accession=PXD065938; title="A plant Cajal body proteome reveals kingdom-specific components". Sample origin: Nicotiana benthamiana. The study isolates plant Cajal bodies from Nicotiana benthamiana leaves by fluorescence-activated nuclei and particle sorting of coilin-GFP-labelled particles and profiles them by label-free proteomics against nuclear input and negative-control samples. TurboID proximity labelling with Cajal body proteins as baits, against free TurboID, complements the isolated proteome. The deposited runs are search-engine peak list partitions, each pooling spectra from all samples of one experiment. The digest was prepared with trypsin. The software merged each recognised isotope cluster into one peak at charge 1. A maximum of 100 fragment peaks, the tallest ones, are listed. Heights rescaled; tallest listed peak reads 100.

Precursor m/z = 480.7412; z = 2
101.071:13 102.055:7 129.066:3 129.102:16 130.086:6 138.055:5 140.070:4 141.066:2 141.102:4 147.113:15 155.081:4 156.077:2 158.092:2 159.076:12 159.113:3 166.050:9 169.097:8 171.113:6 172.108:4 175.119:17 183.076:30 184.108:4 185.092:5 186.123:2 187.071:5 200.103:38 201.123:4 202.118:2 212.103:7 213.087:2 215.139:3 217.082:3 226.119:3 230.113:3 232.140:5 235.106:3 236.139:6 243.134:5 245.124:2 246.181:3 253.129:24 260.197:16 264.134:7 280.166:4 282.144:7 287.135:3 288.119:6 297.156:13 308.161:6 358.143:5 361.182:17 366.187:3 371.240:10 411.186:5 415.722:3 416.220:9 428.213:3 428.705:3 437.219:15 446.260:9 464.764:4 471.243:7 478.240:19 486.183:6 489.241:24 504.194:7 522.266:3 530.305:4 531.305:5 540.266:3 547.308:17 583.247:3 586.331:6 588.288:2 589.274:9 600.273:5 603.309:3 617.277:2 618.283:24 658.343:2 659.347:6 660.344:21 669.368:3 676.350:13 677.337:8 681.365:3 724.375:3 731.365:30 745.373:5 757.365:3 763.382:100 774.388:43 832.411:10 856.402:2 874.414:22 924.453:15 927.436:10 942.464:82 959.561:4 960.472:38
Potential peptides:
#1 QTLEQGER (firm)
Modified residues: none
Residues the ladder does not order: G6-E7
Fragment assignments: a1 at 101.07; E immonium at 102.06; y1-NH3 at 158.09; y1 at 175.12; a2 at 202.12; b2-H2O at 212.10; b2-NH3 at 213.09; b2 at 230.11; y4(2+) at 245.12; y2-NH3 at 287.14; y3 at 361.18; y6(2+) at 366.19; y4 at 489.24; y5-H2O at 600.27; y5 at 618.28; y6 at 731.37; y7 at 832.41; p at 960.47